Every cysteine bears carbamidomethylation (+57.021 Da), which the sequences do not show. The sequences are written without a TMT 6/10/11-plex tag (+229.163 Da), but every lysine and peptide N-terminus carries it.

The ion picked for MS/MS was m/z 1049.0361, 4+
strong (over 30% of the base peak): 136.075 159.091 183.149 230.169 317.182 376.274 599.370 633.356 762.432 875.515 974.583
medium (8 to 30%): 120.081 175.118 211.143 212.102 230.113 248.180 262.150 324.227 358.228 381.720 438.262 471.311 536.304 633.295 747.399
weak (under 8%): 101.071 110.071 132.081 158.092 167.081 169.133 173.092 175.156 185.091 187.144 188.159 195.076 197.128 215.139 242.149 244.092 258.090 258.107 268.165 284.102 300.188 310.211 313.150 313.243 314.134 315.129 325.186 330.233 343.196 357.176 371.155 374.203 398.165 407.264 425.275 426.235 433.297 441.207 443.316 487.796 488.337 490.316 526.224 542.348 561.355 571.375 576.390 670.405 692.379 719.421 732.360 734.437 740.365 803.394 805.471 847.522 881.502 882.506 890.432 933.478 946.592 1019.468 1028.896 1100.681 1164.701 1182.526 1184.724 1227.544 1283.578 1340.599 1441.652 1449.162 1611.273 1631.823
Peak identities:
mz,ion
376.274,y1 +K
536.304,y2 +C
633.356,y3 +P
317.182,y3^2
747.399,y4 +N
374.203,y4^2
933.478,y5 +W
1283.578,y17^2
358.228,b2 +GA
471.311,b3 +L
599.370,b4 +Q
762.432,b5 +Y
875.515,b6 +L
974.583,b7 +V
1184.724,b9 +PI
330.233,a2
443.316,a3
571.375,a4
734.437,a5
847.522,a6
946.592,a7
169.133,internal VP-CO
183.149,internal PI-CO
187.144,internal LT-CO
197.128,internal VP
211.143,internal PI
212.102,internal NP
215.139,internal LT
230.113,internal TQ
242.149,internal LQ
244.092,internal QD
258.090,internal PC
310.211,internal LVP
324.227,internal PIL
325.186,internal LTQ-H2O
343.196,internal LTQ
425.275,internal PILT
101.071,imm(Q)
136.075,imm(Y)
159.091,imm(W)
230.169,intact tag
Peptide: GALQYLVPILTQTLTKQDENDDDDDWNPCK
Probability: 0.90
Mods: only the fixed ones
Chemical formula: C175[13C]12H293N42[15N]3O61S
Monoisotopic mass: 4192.1243 Da
Error: -2.1 ppm
Order not shown by the fragments: G1-A2, P8-I9, L10-T13, L14-D25

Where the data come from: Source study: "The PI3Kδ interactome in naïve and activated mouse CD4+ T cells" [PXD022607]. Sample species: Mus musculus. Conditions of this sample: material: CD4+ T cell blasts; extract: streptavidin affinity purification; mixed: p110δ-AviTag vs control pull-down, unstimulated vs TCR-stimulated. Protease for the digest: trypsin. Measured on Q Exactive Plus (HCD).